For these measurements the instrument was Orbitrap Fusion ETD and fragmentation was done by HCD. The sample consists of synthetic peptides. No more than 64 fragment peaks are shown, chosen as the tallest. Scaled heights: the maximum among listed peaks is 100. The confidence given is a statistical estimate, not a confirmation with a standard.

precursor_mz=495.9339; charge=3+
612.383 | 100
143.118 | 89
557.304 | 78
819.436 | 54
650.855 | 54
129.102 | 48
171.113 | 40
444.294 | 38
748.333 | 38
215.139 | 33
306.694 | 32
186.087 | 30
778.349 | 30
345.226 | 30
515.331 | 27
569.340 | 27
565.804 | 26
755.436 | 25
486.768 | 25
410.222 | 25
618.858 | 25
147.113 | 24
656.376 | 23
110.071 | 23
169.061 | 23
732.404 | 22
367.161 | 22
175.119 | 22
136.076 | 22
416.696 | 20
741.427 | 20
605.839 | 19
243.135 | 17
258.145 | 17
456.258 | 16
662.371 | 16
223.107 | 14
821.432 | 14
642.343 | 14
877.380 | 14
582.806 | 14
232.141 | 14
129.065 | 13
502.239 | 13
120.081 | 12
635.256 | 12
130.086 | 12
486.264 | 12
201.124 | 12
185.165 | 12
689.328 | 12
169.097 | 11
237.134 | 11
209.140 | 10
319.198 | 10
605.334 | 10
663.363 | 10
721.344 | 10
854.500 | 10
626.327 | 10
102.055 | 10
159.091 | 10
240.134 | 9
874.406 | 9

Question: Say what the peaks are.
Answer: {"y1 +R": 175.119, "y2 +G": 232.141, "y3 +I": 345.226, "y4 +V": 444.294, "y5 +A": 515.331, "y6 +P": 612.383, "y6^2": 306.694, "y7 +E": 741.427, "y10^2 +M[+15.9949]NK": 565.804, "y12^2 +GI": 650.855, "b2 +GQ": 186.087, "b8": 874.406, "y12-64^2": 618.858, "y12-17^2": 642.343, "b2-17": 169.061, "E immonium": 102.055}

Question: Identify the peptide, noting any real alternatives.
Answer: GQGIM[+15.9949]NKEPAVIGR
Confidence: 0.99

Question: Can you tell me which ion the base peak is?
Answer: At m/z 612.383: y6, corresponding to the last 6 residues (PAVIGR), charge 1+.

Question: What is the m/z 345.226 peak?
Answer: The identity of the m/z 345.226 peak is y3: the last 3 residues (IGR), charge 1+.